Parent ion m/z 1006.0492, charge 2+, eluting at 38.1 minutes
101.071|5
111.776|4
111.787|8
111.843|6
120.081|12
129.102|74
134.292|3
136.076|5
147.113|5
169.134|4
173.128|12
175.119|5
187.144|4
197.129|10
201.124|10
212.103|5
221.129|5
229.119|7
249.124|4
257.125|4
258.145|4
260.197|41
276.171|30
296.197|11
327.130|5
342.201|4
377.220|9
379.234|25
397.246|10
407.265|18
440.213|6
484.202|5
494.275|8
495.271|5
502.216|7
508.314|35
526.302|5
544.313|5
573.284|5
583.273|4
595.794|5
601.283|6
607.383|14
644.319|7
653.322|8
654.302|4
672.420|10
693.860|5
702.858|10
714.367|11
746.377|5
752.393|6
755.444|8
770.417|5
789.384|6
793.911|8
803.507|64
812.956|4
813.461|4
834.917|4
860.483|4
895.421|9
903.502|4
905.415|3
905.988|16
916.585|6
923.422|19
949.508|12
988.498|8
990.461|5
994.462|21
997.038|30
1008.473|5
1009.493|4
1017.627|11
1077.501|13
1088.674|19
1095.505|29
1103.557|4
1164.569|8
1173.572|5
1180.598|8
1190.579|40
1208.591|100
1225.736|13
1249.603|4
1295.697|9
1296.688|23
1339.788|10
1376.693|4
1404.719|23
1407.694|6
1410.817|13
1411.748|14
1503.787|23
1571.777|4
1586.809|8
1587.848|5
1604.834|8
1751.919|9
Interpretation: SIGEDVANHATIPVVTFKI - confident
Chemical formula: C91H147N23O28
Calculated monoisotopic mass: 2010.0786 Da
Error: +2.6 ppm
Backbone bonds with an ion: 16 of 18
Protein match: UspA domain-containing protein (Celly_2212, F0RFQ8)
Residues: 254-272
Species: Cellulophaga lytica
Cleavage: one end was not made by the enzyme
Annotation: 1208.591 -> b12, 803.507 -> y7, 260.197 -> y2, 1190.579 -> b12-H2O, 508.314 -> y4, 276.171 -> internal FK, 997.038 -> precursor-H2O^2+, 1095.505 -> b11, 1404.719 -> b14, 1503.787 -> b15, 994.462 -> b10, 923.422 -> b9, 1088.674 -> y10, 407.265 -> y3, 905.988 -> y17^2+, 607.383 -> y5, 1077.501 -> b11-H2O, 1225.736 -> y11, 1410.817 -> y13, 120.081 -> immonium F, 173.128 -> a2, 296.197 -> internal PVV, 1017.627 -> y9, 1339.788 -> y12, 702.858 -> b14^2+, 397.246 -> internal PVVT, 197.129 -> internal PV, 201.124 -> b2, 377.220 -> internal TFK, 1751.919 -> b17, 1586.809 -> b16-H2O, 653.322 -> b13^2+, 793.911 -> b16-H2O^2+, 1180.598 -> a12, 755.444 -> y14^2+, 1604.834 -> b16, 502.216 -> b5, 644.319 -> b13-H2O^2+, 916.585 -> y8, 601.283 -> b6, 752.393 -> b15^2+, 693.860 -> b14-H2O^2+, 484.202 -> b5-H2O, 595.794 -> b12-H2O^2+, 221.129 -> internal TF-CO, 544.313 -> internal PVVTF, 813.461 -> y15^2+ isotope, 583.273 -> b6-H2O, 258.145 -> b3, 169.134 -> internal PV-CO, 249.124 -> internal TF, 812.956 -> y15^2+, 654.302 -> b7-H2O, 905.415 -> b9-H2O

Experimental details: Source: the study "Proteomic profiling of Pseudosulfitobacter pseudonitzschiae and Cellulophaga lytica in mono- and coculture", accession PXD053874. Species listed for the study: Cellulophaga lytica and Pseudosulfitobacter pseudonitzschiae. Recorded for this sample: material: cells from agar colonies; medium: RMAR agar (1.2% agar). Cleaved with trypsin. Instrument: Orbitrap Exploris 480, HCD.